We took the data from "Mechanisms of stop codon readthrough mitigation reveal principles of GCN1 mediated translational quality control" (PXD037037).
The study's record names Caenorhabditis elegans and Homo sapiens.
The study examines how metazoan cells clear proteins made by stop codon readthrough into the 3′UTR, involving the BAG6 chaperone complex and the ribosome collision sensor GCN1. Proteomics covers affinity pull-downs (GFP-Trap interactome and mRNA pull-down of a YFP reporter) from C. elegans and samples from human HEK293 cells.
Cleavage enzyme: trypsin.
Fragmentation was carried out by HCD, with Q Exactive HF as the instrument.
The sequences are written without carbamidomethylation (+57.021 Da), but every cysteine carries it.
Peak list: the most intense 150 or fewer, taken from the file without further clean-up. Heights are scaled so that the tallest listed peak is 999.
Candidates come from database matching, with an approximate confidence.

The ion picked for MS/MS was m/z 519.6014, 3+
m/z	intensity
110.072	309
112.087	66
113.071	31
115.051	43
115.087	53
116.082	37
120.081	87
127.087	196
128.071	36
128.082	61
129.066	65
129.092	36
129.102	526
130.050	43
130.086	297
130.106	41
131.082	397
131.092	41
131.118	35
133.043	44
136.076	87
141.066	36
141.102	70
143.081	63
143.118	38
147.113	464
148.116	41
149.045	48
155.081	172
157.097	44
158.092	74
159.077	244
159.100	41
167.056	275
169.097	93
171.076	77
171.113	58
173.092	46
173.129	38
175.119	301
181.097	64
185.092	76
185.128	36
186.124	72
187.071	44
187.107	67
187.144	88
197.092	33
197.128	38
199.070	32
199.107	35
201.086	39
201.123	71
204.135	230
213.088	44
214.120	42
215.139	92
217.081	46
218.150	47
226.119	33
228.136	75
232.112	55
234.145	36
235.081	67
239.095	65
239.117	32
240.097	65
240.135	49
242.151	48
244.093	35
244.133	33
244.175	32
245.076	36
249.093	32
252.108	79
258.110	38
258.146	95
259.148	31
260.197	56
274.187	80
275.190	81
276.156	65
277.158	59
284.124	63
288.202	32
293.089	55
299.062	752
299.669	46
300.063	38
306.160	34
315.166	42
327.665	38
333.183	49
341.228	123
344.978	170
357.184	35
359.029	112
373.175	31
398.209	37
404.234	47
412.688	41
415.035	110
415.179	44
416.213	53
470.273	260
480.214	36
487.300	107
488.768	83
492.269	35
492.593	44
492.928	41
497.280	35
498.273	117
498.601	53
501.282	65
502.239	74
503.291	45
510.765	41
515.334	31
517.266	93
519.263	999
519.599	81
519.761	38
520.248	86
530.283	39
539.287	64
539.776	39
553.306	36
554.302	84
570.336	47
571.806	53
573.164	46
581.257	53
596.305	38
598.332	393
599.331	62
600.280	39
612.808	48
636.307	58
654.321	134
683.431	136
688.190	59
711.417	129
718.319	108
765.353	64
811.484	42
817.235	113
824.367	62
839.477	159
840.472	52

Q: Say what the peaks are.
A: 110.072: imm H; 112.087: imm R-NH3; 129.102: y1-H2O; 130.086: y1-NH3; 130.106: y1-H2O 13C; 147.113: y1; 148.116: y1 13C; 186.124: y2-H2O; 187.107: y2-NH3; 204.135: y2; 299.669: b5^2+; 315.166: y3-H2O; 333.183: y3; 341.228: b3; 415.179: y7-NH3^2+; 416.213: y4-CH4SO; 470.273: b4; 480.214: y4; 488.768: b8^2+; 517.266: y5-CH4SO; 519.599: prec^3+; 530.283: b9-H2O^2+; 539.287: b9^2+; 570.336: a5; 581.257: y5; 598.332: b5; 599.331: b5 13C; 600.280: y10-NH3^2+; 612.808: b10^2+; 654.321: y6-CH4SO; 711.417: b6; 718.319: y6; 811.484: a7; 839.477: b7

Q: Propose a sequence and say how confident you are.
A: RAIEQIQHTM(ox)EGK
Est. probability: 0.99

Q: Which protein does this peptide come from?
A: Myosin-11 (nmy-1, Q20641, Caenorhabditis elegans), residues 1180 to 1192.

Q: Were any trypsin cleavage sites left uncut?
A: 1, after R1.